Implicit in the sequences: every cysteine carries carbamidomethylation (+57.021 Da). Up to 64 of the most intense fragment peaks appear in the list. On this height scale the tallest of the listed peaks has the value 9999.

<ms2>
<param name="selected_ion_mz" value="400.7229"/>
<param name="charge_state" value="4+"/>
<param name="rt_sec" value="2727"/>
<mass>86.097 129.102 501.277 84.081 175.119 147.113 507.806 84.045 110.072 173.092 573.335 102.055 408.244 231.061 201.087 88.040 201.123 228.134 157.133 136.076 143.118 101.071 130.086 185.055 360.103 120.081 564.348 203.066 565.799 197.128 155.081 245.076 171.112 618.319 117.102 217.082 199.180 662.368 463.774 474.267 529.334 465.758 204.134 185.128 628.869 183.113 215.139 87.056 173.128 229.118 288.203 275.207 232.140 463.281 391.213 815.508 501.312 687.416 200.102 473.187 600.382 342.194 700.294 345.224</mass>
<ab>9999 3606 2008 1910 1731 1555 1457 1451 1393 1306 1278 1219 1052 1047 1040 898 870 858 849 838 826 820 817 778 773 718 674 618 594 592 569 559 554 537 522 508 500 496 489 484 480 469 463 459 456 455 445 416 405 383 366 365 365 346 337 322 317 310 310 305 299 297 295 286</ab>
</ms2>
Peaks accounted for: 84.045 is immonium E-H2O; 84.081 is immonium K-NH3; 86.097 is immonium L/I; 87.056 is immonium N; 88.040 is immonium D; 101.071 is immonium Q; 102.055 is immonium E; 129.102 is y1-H2O+; 130.086 is y1-NH3+; 147.113 is y1+; 201.123 is a2+; 229.118 is b2+; 275.207 is y2+; 360.103 is internal-DDE; 463.774 is y8-NH3++; 473.187 is b4+; 507.806 is y9++; 564.348 is y10++; 628.869 is y11++; 687.416 is y6+; 815.508 is y7+
Best hit: LDDEIAQKNNALKK (very high, 99%)
Modified residues: none; Chemical formula: C68H118N20O24; Calculated mass: 1598.8628 Da; Mass error: -0.2 ppm; Share of listed intensity explained: 50%; Cleavages seen: 8 of 13; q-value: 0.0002; Organism: Homo sapiens; Measured neutral mass: 1598.862 Da

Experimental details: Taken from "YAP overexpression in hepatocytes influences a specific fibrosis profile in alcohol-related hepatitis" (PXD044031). Sample origin: Homo sapiens. Sample conditions: material: liver tissue; extract: insoluble fraction (RIPA pellet re-extraction). Proteolytic enzyme: trypsin. The spectra come from Q Exactive Plus, and fragmentation was by HCD.